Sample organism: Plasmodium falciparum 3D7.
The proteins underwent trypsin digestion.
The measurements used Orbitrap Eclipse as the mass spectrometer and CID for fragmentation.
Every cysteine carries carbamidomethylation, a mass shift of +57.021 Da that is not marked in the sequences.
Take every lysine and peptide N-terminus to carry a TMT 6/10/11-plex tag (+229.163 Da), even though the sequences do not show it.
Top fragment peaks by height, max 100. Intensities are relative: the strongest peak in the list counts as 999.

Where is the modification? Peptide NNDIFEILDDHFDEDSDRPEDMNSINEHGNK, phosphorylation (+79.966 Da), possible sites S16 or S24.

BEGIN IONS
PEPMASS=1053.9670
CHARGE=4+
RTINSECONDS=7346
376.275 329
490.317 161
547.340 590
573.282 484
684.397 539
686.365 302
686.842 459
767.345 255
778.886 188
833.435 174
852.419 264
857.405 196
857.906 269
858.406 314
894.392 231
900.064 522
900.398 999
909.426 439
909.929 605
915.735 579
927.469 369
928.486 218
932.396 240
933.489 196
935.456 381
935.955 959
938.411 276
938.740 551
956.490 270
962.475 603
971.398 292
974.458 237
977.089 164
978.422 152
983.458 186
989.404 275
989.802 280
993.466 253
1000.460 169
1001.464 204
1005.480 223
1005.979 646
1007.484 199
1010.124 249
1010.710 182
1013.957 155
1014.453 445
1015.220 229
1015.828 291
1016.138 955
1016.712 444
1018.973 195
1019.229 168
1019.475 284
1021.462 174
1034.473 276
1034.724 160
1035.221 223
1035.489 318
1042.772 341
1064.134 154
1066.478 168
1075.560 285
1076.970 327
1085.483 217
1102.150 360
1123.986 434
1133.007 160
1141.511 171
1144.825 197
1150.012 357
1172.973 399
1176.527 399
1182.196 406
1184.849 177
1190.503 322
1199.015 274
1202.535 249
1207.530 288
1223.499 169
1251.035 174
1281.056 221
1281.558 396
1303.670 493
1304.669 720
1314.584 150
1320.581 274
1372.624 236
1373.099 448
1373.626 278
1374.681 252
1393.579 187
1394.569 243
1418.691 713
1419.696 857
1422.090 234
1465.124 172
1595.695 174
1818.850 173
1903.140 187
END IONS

The answer is S16, corresponding to NNDIFEILDDHFDEDS(ph)DRPEDMNSINEHGNK. The signal assigned to y10^2 at 686.842, y13^2 at 857.405 and y14^2 at 935.456 is compatible with S16 and not with S24.

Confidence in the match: 0.99
Peaks accounted for: 376.28 (y1), 490.32 (y2), 547.34 (y3), 684.40 (y4), 686.84 (y10^2), 857.41 (y13^2), 935.46 (y14^2), 932.40 (y21^3), 573.28 (b3), 686.37 (b4), 833.44 (b5), 962.48 (b6), 1075.56 (b7), 1303.67 (b9), 1418.69 (b10), 909.43 (b13^2), 1314.58 (b20-98^2), 857.91 (y13^2 iso1), 858.41 (y13^2 iso2), 909.93 (b13^2 iso1), 1304.67 (b9 iso1), 1419.70 (b10 iso1)